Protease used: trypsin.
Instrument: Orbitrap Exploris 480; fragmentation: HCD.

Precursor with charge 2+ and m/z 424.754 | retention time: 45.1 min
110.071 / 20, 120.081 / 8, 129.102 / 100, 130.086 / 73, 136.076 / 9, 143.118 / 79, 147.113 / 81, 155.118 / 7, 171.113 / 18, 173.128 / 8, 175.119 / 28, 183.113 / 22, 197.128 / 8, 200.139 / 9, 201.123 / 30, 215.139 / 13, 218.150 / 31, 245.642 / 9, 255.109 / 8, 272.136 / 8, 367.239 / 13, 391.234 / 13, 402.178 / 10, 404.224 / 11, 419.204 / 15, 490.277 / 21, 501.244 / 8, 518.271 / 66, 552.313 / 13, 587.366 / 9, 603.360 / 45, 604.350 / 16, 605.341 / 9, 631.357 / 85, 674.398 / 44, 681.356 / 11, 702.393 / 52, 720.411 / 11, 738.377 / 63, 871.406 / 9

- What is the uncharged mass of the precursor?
  Taking the proton mass 1.00728 off the m/z and then multiplying by 2 gives 847.493 Da.

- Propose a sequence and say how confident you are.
  DRFVLAK, 99%

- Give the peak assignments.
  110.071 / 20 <?>, 120.081 / 8 <F immonium>, 129.102 / 100 <y1-H2O>, 130.086 / 73 <y1-NH3>, 136.076 / 9 <?>, 143.118 / 79 <?>, 147.113 / 81 <y1>, 155.118 / 7 <?>, 171.113 / 18 <?>, 173.128 / 8 <?>, 175.119 / 28 <?>, 183.113 / 22 <?>, 197.128 / 8 <?>, 200.139 / 9 <y2-H2O>, 201.123 / 30 <y2-NH3>, 215.139 / 13 <?>, 218.150 / 31 <y2>, 245.642 / 9 <?>, 255.109 / 8 <b2-NH3>, 272.136 / 8 <b2>, 367.239 / 13 <y6^2>, 391.234 / 13 <?>, 402.178 / 10 <b3-NH3>, 404.224 / 11 <?>, 419.204 / 15 <b3>, 490.277 / 21 <a4>, 501.244 / 8 <b4-NH3>, 518.271 / 66 <b4>, 552.313 / 13 <?>, 587.366 / 9 <?>, 603.360 / 45 <a5>, 604.350 / 16 <?>, 605.341 / 9 <?>, 631.357 / 85 <b5>, 674.398 / 44 <a6>, 681.356 / 11 <?>, 702.393 / 52 <b6>, 720.411 / 11 <?>, 738.377 / 63 <?>, 871.406 / 9 <?>

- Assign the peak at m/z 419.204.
  The peak at m/z 419.204 belongs to b3, i.e. the first 3 residues (DRF), charge 1+.

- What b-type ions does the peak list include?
  b2, b3, b4, b5 and b6.

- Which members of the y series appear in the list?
  y1, y2 and y6.

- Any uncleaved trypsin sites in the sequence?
  Yes; the enzyme missed 1, after R2.